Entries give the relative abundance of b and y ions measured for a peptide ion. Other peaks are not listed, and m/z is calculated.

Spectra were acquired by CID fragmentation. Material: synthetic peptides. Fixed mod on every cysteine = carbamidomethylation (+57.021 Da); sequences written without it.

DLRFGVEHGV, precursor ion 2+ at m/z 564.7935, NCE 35
312.167 130 y3
385.219 50 b3
441.209 60 y4
450.738 40 y8^2+
477.743 739 b8^2+
506.254 529 b9^2+
507.280 999 y9^2+
532.288 20 b4
540.278 10 y5
589.309 20 b5
597.299 20 y6
688.378 170 b6
744.367 80 y7
817.420 480 b7
900.469 20 y8
954.479 40 b8

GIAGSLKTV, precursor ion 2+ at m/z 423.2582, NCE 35
171.113 350 b2
219.134 480 y2
242.150 190 b3
299.171 70 b4
338.205 190 y7^2+
347.229 110 y3
364.719 110 b8^2+
386.203 100 b5
394.747 20 y8^2+
460.313 130 y4
499.287 170 b6
547.345 140 y5
604.366 440 y6
627.382 559 b7
675.404 999 y7
728.430 430 b8

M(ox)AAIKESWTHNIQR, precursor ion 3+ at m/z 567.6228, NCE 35
175.119 30 y1
219.080 212 b2
290.117 182 b3
303.178 61 y2
334.185 272 y5^2+
384.709 151 y6^2+
403.201 61 b4
416.262 182 y3
467.229 61 b8^2+
477.749 91 y7^2+
517.752 30 b9^2+
521.265 484 y8^2+
530.305 575 y4
531.296 303 b5
586.282 333 b10^2+
643.303 182 b11^2+
649.834 484 y10^2+
660.339 91 b6
667.363 424 y5
699.845 212 b12^2+
706.376 454 y11^2+
741.894 999 y12^2+
747.371 30 b7
763.875 91 b13^2+
768.411 363 y6
777.413 303 y13^2+
933.450 61 b8
954.490 30 y7
1034.498 61 b9
1041.522 61 y8